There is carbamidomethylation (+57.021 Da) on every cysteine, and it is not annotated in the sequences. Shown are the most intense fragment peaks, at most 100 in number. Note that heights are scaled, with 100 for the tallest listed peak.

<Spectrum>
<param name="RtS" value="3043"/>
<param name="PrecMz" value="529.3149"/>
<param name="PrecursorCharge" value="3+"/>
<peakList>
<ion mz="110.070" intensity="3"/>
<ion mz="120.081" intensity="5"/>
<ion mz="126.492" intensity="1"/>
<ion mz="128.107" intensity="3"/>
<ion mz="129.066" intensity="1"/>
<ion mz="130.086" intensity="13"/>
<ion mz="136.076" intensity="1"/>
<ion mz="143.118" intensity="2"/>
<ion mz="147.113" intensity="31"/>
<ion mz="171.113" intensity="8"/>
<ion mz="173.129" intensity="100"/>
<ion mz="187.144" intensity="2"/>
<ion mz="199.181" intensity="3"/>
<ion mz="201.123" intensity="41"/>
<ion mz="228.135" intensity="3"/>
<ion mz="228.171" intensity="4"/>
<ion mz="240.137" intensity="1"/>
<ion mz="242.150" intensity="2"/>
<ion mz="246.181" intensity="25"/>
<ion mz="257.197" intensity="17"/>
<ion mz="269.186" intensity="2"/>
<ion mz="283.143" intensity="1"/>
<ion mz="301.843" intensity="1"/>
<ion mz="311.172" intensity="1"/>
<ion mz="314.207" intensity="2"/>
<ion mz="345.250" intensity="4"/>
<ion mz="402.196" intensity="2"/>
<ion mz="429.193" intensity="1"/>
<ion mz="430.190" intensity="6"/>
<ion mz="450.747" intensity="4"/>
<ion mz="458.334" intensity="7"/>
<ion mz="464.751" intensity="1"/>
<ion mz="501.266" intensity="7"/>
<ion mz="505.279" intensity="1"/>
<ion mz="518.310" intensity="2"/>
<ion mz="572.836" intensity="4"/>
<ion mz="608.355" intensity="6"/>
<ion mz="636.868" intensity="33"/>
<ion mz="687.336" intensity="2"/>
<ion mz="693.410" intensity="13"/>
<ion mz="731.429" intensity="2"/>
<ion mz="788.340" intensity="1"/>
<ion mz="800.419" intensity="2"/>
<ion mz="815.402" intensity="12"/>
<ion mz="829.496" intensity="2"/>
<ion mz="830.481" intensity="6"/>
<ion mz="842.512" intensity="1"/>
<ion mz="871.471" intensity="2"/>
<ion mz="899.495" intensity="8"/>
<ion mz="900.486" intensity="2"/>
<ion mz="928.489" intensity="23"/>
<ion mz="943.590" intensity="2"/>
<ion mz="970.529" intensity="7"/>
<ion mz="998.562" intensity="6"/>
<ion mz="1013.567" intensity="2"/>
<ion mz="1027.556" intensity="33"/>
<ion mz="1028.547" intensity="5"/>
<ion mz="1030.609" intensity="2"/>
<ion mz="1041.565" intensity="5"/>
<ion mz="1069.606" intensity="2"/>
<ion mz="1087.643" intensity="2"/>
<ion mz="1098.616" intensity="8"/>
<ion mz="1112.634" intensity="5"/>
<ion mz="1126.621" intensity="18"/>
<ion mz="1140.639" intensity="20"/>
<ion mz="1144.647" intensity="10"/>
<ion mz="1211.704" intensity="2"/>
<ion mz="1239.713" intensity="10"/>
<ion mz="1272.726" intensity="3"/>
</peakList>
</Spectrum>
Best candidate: SLIGAGGSTIRDIVVK
How sure: 99%
Error: +1.9 ppm | Share of listed intensity explained: 53% | Bond coverage: 11 of 15 | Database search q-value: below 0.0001 | Protein: K Homology domain-containing protein (SMACR_06322, A0A8S9A2Y0) | Observed mass: 1584.923 Da | Residues the ladder does not order: S1-L2, G7-S8, T9-R11
Peak annotations: int. GA at 129.066; y1-NH3+ at 130.086; int. IG-CO at 143.118; y1+ at 147.113; int. IG at 171.113; y3++ at 173.129; b2+ at 201.123; y2-H2O+ at 228.171; int. IGA at 242.150; y2+ at 246.181; b3+ at 314.207; y3+ at 345.250; y4+ at 458.334; y11++ at 572.836; y12++ at 608.355; y13++ at 636.868; y14++ at 693.410; y8+ at 943.590; b11+ at 1013.567; y10+ at 1087.643; y13+ at 1272.726

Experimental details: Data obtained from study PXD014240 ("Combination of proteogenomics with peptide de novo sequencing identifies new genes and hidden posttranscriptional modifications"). The sample derives from Sordaria macrospora. The sample: strain: R19027 (wild type); genotype: wild type; genome: PRJNA391581; material: mycelium; time: 7 days; medium: BMM liquid medium; method: trypsin digestion, pH 8. Protein cleavage by trypsin.